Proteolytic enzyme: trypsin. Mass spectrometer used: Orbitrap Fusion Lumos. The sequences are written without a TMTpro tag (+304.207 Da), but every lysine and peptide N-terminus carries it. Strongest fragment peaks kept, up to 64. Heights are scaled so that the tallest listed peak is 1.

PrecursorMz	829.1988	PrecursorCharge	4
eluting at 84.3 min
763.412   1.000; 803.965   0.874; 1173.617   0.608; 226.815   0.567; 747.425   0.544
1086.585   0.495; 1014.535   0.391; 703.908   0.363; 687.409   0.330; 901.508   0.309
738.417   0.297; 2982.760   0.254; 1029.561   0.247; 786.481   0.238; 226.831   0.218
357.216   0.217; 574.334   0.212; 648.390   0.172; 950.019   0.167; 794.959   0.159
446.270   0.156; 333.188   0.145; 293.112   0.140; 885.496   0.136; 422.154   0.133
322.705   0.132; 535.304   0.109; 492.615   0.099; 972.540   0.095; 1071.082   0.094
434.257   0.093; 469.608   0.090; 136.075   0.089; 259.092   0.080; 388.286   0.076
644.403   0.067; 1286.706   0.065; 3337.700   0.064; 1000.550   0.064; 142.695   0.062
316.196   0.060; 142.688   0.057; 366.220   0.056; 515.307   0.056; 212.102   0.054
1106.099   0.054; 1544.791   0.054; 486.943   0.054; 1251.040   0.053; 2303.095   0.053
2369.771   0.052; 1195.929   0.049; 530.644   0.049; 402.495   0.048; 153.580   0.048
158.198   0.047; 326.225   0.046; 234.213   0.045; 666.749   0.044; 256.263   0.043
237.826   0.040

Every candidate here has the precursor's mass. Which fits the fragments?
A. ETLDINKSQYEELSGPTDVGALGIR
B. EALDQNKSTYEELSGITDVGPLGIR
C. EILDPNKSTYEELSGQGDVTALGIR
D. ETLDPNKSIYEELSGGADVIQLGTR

The answer is D. Compare the matched b and y ions: 6 for A, 1 for B, 12 for C and 23 for D.

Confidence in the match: almost certain, 99%
Peak identities: 136.075 is imm Y, 212.102 is internal PN, 259.092 is internal EE, 293.112 is internal YE, 333.188 is y3, 422.154 is internal YEE, 434.257 is b1, 446.270 is y4, 535.304 is b2, 574.334 is y5, 644.403 is internal PNK, 648.390 is b3, 687.409 is y6, 703.908 is b7²⁺, 738.417 is b8-H2O²⁺, 747.425 is b8²⁺, 763.412 is b4, 786.481 is y7, 794.959 is b9-H2O²⁺, 803.965 is b9²⁺, 885.496 is b10²⁺, 901.508 is y8, 950.019 is b11²⁺, 972.540 is y9, 1014.535 is b12²⁺, 1029.561 is y10, 1071.082 is b13²⁺, 1086.585 is y11, 1106.099 is b14-NH3²⁺, 1173.617 is y12, 1286.706 is y13, 1544.791 is y15